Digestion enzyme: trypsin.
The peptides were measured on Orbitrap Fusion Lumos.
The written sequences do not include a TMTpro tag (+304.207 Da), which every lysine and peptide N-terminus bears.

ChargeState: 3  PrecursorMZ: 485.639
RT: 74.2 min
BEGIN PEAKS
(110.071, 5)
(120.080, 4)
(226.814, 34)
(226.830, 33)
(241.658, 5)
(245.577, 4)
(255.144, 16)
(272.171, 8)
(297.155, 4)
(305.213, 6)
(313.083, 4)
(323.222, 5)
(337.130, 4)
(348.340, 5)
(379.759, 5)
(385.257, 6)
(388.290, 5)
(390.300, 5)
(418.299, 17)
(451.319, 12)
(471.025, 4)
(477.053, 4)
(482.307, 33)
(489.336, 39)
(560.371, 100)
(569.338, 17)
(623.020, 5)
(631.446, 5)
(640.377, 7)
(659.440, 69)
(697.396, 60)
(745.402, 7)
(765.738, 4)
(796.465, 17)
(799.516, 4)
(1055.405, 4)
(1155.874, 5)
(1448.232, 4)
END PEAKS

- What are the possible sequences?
  1. LAAVVGASPLPR, probability 99%

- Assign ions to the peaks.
  241.658 is y4²⁺ | 255.144 is y2-NH3 | 272.171 is y2 | 305.213 is whole tag | 385.257 is y3 | 390.300 is a1 | 418.299 is b1 | 482.307 is y4 | 489.336 is b2 | 560.371 is b3 | 569.338 is y5 | 631.446 is a4 | 640.377 is y6 | 659.440 is b4 | 697.396 is y7 | 796.465 is y8

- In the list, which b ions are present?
  b1, b2, b3 and b4.

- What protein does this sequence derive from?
  DM2 domain-containing protein (Bd1337, Q6MNC2), residues 74 to 85.

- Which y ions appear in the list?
  y2, y3, y4, y5, y6, y7 and y8.

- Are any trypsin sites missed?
  Zero missed sites.